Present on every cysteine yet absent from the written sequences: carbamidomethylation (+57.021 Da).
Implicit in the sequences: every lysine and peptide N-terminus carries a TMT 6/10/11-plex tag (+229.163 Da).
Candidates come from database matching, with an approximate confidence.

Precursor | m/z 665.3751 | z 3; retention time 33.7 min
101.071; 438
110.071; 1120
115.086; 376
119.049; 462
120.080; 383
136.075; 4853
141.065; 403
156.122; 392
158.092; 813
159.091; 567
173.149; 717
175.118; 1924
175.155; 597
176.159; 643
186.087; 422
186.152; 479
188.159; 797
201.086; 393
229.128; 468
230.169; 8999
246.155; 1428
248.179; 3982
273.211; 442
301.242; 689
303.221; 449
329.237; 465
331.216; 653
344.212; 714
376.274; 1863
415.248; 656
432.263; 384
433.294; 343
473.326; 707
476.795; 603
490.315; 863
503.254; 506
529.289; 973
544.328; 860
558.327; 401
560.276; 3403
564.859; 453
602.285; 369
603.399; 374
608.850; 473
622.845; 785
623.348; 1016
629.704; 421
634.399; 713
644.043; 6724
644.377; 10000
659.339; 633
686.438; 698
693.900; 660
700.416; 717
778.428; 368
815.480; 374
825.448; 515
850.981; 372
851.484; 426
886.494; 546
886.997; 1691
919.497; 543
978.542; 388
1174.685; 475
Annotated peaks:
Imm-Y	136.075
tag ion	230.169
a_1	303.221
b_1	331.216
y_1	376.274
b_2	432.263
b_4++	476.795
y_2	490.315
b_5++	558.327
y_3	603.399
b_6++	622.845
b_6++ iso1	623.348
precursor-CH4SO+++	644.043
precursor-CH4SO+++ iso1	644.377
y_4-CH4SO	686.438
y_5-CH4SO	815.480
y_6-CH4SO	978.542
Candidate peptides:
1) TTYKYEM(ox)INK (confident)
Formula: C82[13C]12H151N16[15N]3O25S
Theoretical neutral mass: 1993.1163 Da
Intensity explained: 52%
Bond coverage: 8 of 9
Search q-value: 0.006
Source protein: Eukaryotic translation initiation factor 3 subunit L (Eif3l, Q8QZY1)
Organism: Mus musculus
Stretches of unproven order: Y3-K4

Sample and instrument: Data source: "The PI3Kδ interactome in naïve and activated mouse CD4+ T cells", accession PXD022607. The specimen is from Mus musculus. Streptavidin pull-down of p110δ-AviTag or control from lysates; in-gel trypsin digestion; TMT10plex labelling; high-pH reversed-phase fractionation; nLC-MS/MS on Q Exactive Plus with HCD. Sample conditions: material: CD4+ T cell blasts; extract: streptavidin affinity purification; mixed: p110δ-AviTag vs control pull-down, unstimulated vs TCR-stimulated. enzyme=trypsin. The mass spectrometer used was Q Exactive Plus, with HCD as the fragmentation method.